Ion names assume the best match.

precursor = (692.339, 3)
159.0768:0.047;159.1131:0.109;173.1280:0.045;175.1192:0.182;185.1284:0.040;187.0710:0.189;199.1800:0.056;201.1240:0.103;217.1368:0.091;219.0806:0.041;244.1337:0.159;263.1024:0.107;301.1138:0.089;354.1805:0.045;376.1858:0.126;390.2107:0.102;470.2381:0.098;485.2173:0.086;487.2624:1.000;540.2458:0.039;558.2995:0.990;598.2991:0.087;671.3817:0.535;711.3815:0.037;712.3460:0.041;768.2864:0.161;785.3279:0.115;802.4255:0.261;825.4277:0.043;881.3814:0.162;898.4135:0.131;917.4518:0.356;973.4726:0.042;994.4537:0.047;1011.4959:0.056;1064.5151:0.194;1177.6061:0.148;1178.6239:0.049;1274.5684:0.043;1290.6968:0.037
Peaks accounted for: y1 +R 175.1192 | y3 +TN 390.2107 | y4 +P 487.2624 | y4^2 244.1337 | y5 +A 558.2995 | y6 +I 671.3817 | y7 +M 802.4255 | y8 +D 917.4518 | y9 +F 1064.5151 | y10 +L 1177.6061 | y11 +I 1290.6968 | y12^2 +M 711.3815 | b2 +GE 187.0710 | b3 +N 301.1138 | b6 +PAA 540.2458 | b8 +NM 785.3279 | b9 +I 898.4135 | b10 +L 1011.4959 | y4-NH3 470.2381 | b8-NH3 768.2864 | b9-NH3 881.3814 | b10-NH3 994.4537 | a2 159.0768 | internal IA 185.1284 | internal FD 263.1024 | internal NPAA 354.1805 | internal LFD 376.1858 | internal PAANM 485.2173 | internal PAANMI 598.2991
Ranking:
1) GENPAANMILFDMIAPTNR [firm, 99%]
Formula: C89H143N25O28S2
Bonds covered: 14 of 18
Source protein: L-asparagine ABC transporter membrane protein / L-glutamine ABC transporter membrane protein / L-glutamate ABC transporter membrane protein / L-aspartate ABC transporter membrane protein (Pden_0794, A1B062)
Measured neutral mass: 2073.995 Da
Stretches of unproven order: G1-E2, P4-A6, T17-N18

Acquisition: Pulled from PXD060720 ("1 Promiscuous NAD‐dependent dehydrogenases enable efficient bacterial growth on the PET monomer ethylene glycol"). Species of origin: Paracoccus denitrificans SD1. The sample: material: cells. The protease used was trypsin. Spectra from Orbitrap Exploris 480, fragmentation method HCD.